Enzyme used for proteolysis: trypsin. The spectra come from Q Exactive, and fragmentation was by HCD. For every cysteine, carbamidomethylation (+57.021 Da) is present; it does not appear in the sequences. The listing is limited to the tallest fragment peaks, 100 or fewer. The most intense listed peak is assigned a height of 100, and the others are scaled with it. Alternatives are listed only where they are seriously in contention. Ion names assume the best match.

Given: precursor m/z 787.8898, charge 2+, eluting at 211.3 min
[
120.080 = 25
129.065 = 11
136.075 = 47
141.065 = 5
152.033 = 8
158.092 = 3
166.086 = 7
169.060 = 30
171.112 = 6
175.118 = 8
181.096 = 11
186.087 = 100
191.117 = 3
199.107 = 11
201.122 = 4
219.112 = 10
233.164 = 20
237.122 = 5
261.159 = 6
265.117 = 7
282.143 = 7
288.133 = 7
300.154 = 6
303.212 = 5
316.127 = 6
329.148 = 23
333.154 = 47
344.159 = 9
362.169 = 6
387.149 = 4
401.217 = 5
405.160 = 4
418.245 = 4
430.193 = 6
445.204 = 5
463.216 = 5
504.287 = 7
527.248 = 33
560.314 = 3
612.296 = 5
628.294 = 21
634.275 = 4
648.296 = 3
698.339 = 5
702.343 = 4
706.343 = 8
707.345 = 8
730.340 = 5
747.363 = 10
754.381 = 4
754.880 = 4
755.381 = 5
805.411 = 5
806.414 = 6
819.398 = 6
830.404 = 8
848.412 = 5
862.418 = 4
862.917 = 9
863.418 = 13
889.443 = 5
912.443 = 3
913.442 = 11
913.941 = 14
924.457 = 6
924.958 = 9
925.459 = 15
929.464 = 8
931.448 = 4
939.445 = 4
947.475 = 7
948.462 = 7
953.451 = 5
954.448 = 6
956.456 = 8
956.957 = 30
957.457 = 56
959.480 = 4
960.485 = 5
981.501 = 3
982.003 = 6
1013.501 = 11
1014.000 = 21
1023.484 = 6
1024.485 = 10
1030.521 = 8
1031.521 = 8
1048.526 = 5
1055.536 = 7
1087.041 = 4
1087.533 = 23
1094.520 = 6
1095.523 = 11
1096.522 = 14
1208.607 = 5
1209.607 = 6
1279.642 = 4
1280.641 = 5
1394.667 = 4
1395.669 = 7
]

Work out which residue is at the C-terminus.
Phenylalanine (F).

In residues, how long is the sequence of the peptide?
14 residues long.

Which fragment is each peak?
166.086 y1 +F; 329.148 y2 +Y; 430.193 y3 +T; 527.248 y4 +P; 628.294 y5 +T; 1055.536 y9; 219.112 b2 +FA; 634.275 b6; 747.363 b7 +I; 848.412 b8 +T; 947.475 b9 +V; 1048.526 b10 +T; 730.340 b7-NH3; 830.404 b8-H2O; 929.464 b9-H2O; 1030.521 b10-H2O; 191.117 a2; 282.143 TPT-H2O internal; 300.154 TPT internal; 344.159 PTY-H2O internal; 362.169 PTY internal; 463.216 TPTY internal; 120.080 Imm-F; 136.075 Imm-Y; 1031.521 b10-H2O iso1

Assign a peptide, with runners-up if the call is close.
FAVSDNITVTPTYF (0.99)

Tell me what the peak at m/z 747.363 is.
mz=747.363; ion=b7; description=the first 7 residues (FAVSDNI), charge 1+